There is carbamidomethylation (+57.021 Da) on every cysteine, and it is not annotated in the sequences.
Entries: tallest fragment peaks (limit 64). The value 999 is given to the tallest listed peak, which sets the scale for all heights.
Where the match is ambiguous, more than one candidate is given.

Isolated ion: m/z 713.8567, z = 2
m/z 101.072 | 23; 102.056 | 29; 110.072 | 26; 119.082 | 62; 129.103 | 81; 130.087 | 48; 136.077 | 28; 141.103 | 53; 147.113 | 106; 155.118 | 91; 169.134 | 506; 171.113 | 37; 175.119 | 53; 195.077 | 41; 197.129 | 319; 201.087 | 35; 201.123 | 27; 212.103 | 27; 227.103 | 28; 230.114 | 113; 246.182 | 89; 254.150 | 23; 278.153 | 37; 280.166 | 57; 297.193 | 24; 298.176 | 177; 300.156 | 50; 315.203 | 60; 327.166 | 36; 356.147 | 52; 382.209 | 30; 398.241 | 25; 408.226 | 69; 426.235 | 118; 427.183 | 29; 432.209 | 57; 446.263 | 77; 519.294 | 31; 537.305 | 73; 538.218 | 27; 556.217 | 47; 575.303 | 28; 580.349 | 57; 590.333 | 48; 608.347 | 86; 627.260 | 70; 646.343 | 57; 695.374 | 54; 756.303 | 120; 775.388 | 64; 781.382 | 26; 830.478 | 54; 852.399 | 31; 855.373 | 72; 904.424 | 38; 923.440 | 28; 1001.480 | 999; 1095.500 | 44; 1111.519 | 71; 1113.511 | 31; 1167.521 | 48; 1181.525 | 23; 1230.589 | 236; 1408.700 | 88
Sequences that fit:
* PVTQPEEAEAEVK [99%]
Formula: C61H99N15O24
Theoretical neutral mass: 1425.6987 Da
Error: +0.1 ppm
Intensity explained: 71%
Bond coverage: 10 of 12
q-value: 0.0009
Cleavage: one end was not made by the enzyme
Order not fixed by the main ion series: P1-V2, A10-E11
Peak identities:
| m/z | ion |
|---|---|
| 1001.480 | y9 |
| 169.134 | a2 |
| 197.129 | b2 |
| 1230.589 | y11 |
| 298.176 | b3 |
| 426.235 | b4 |
| 230.114 | internal-TQ |
| 147.113 | y1 |
| 246.182 | y2 |
| 129.103 | y1-18 |
| 446.263 | y4 |
| 1111.519 | y10-18 |
| 627.260 | internal-PEEAEA |
| 408.226 | b4-18 |
| 775.388 | y7 |
| 646.343 | y6 |
| 280.166 | b3-18 |
| 356.147 | internal-PEE |
| 300.156 | internal-AEV |
| 130.087 | y1-17 |
| 904.424 | y8 |
| 327.166 | internal-TQP |
| 201.087 | internal-EA |
| 427.183 | internal-PEEA |
| 102.056 | immonium E |
| 227.103 | internal-PE |
| 575.303 | y5 |
| 201.123 | internal-VT |
| 212.103 | internal-TQ-18 |
| 781.382 | b7 |
| 398.241 | a4 |
| 1181.525 | b11 |
| 101.072 | immonium Q |

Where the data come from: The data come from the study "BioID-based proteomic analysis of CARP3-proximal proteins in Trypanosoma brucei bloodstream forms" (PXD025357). The specimen is from Trypanosoma brucei. Sample details: material: cells; time: bloodstream form. The proteins were cleaved with trypsin. Spectrometer: Q Exactive. These are deconvoluted peaks, so an ion of higher charge, the precursor included, can appear at its 1+ m/z.